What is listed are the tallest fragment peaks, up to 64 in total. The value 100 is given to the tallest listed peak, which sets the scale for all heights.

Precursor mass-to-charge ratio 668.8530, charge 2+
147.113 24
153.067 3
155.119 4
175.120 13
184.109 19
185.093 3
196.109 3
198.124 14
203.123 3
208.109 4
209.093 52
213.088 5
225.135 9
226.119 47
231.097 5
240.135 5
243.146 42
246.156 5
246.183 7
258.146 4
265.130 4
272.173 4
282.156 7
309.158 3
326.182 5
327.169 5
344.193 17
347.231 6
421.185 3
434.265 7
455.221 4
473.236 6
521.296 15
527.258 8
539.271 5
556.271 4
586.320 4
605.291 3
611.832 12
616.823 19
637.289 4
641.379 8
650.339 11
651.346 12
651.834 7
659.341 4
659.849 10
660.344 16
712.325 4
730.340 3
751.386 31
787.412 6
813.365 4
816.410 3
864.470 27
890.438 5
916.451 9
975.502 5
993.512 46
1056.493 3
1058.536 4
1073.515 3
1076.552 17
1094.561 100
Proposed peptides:
  NKTELTESSTVK (0.99)
Calculated monoisotopic mass: 1335.6882 Da
Mass error: +2.4 ppm
Intensity explained: 66%
Bond coverage: 11 of 11
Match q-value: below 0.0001
Precursor neutral mass: 1335.691 Da
Order not fixed by the main ion series: none
Ions assigned: {"147.113": "y1", "213.088": "internal-TE-H2O", "225.135": "b2-H2O", "226.119": "b2-NH3", "231.097": "internal-TE", "243.146": "b2", "246.183": "y2", "326.182": "b3-H2O", "327.169": "b3-NH3", "344.193": "b3", "347.231": "y3", "434.265": "y4", "455.221": "b4-H2O", "473.236": "b4", "521.296": "y5", "539.271": "y10-NH3^2+", "586.320": "b5", "611.832": "y11^2+", "650.339": "y6", "659.849": "p-H2O^2+", "660.344": "p-NH3^2+", "751.386": "y7", "816.410": "b7", "864.470": "y8", "975.502": "y9-H2O", "993.512": "y9", "1073.515": "b10-H2O", "1076.552": "y10-H2O", "1094.561": "y10"}

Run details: The sample under study is from Bombyx mori. Recorded for this sample: material: whole animal; time: pupa, day 3 post-pupation; stage: pupa. The digestion used trypsin. Spectra were acquired by HCD fragmentation; the instrument was Orbitrap Exploris 480.